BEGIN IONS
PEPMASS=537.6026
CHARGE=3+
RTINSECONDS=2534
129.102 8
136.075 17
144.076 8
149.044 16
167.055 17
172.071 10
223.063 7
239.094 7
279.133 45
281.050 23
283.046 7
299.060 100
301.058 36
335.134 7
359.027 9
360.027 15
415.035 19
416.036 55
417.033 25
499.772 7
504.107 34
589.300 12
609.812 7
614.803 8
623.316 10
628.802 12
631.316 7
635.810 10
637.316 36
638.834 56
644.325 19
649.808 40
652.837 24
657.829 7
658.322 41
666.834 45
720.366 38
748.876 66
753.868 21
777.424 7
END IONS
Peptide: NGYVRDETVRAAPY, almost certain
Theoretical neutral mass: 1609.7849 Da | Precursor error: +0.7 ppm | Backbone bonds with an ion: 7 of 13 | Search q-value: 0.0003 | Species: Homo sapiens | Order not fixed by the main ion series: R5-E7, T8-A11, P13-Y14
Identified fragments: 136.075: imm. Y | 144.076: a2 | 172.071: b2 | 279.133: y2 | 335.134: b3 | 589.300: y10++ | 631.316: b11++ | 638.834: y11++ | 657.829: b12-H2O++ | 658.322: b12-NH3++ | 666.834: b12++ | 720.366: y12++ | 748.876: y13++ | 777.424: y7

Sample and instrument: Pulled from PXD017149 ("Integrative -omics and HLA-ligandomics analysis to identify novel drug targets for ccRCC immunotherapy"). The sample originates from Homo sapiens. The sample: material: tumor tissue; clinical group: clear cell renal cell carcinoma; extract: HLA class II peptides (Tü39 and L243 immunoprecipitation). No protease step here; the peptides were measured undigested. The spectra come from LTQ Orbitrap, and fragmentation was by HCD.